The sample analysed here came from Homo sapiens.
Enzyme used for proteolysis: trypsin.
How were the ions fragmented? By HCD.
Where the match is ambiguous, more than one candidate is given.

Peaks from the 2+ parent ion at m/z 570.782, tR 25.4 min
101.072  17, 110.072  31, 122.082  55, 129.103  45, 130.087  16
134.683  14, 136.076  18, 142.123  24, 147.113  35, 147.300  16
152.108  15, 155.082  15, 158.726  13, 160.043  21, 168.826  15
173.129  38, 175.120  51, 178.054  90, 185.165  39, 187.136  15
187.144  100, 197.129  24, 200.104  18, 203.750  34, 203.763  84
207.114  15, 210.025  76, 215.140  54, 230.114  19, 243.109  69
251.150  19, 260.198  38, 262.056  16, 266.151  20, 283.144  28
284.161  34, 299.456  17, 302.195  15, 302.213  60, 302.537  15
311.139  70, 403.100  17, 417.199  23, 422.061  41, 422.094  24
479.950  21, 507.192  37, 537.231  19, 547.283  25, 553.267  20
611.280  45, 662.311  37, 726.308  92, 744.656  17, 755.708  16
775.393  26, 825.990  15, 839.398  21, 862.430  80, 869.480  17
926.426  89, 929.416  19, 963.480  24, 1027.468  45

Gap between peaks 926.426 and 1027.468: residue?
The residue mass of threonine (T) is 101.048, which matches the gap of 101.042.

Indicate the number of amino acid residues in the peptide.
Number of residues: 10.

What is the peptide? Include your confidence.
1) ITSLDTSTM[+15.9949]R - high, 99%

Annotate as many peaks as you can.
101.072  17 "?", 110.072  31 "?", 122.082  55 "?", 129.103  45 "?", 130.087  16 "?"
134.683  14 "?", 136.076  18 "?", 142.123  24 "?", 147.113  35 "?", 147.300  16 "?"
152.108  15 "?", 155.082  15 "?", 158.726  13 "?", 160.043  21 "?", 168.826  15 "?"
173.129  38 "?", 175.120  51 "y1", 178.054  90 "?", 185.165  39 "?", 187.136  15 "?"
187.144  100 "a2", 197.129  24 "b2-H2O", 200.104  18 "?", 203.750  34 "?", 203.763  84 "?"
207.114  15 "?", 210.025  76 "?", 215.140  54 "b2", 230.114  19 "?", 243.109  69 "?"
251.150  19 "?", 260.198  38 "?", 262.056  16 "?", 266.151  20 "?", 283.144  28 "?"
284.161  34 "b3-H2O", 299.456  17 "?", 302.195  15 "?", 302.213  60 "?", 302.537  15 "?"
311.139  70 "?", 403.100  17 "?", 417.199  23 "int TSLD", 422.061  41 "?", 422.094  24 "?"
479.950  21 "?", 507.192  37 "?", 537.231  19 "?", 547.283  25 "y5-CH4SO", 553.267  20 "?"
611.280  45 "y5", 662.311  37 "y6-CH4SO", 726.308  92 "y6", 744.656  17 "?", 755.708  16 "?"
775.393  26 "y7-CH4SO", 825.990  15 "?", 839.398  21 "y7", 862.430  80 "y8-CH4SO", 869.480  17 "?"
926.426  89 "y8", 929.416  19 "?", 963.480  24 "y9-CH4SO", 1027.468  45 "y9"

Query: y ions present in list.
y1, y5, y6, y7, y8 and y9.

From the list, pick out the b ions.
b2.